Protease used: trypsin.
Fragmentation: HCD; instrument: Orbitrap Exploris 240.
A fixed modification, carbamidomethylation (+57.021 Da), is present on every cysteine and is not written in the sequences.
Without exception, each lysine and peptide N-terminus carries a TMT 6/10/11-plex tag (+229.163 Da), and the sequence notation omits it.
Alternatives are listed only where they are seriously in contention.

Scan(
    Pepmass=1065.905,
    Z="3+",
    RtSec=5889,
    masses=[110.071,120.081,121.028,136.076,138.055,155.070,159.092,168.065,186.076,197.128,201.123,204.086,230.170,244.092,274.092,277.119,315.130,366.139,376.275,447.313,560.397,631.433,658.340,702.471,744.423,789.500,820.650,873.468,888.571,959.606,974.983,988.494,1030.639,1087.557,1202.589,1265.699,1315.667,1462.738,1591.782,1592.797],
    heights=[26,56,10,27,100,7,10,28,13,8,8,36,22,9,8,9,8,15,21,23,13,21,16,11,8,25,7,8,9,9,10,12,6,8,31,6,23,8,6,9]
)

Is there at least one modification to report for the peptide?
None.

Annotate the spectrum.
immonium F (120.081), b9 (1202.589), y6 (789.500), b10 (1315.667), y2 (447.313), intact tag (230.170), y1 (376.275), y4 (631.433), y3 (560.397), b7 (988.494), y5 (702.471), immonium W (159.092), y7 (888.571), b12 isotope (1592.797), int. NE (244.092), int. FE (277.119), y8 (959.606), b11 (1462.738), b5 (744.423), int. SL (201.123), b6 (873.468), b8 (1087.557), int. NEA (315.130), b12 (1591.782), y9 (1030.639)

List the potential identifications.
AGWSLEDVDLFEINEAFAAVSAAIAK, probability 99%

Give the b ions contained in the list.
b5, b6, b7, b8, b9, b10, b11 and b12.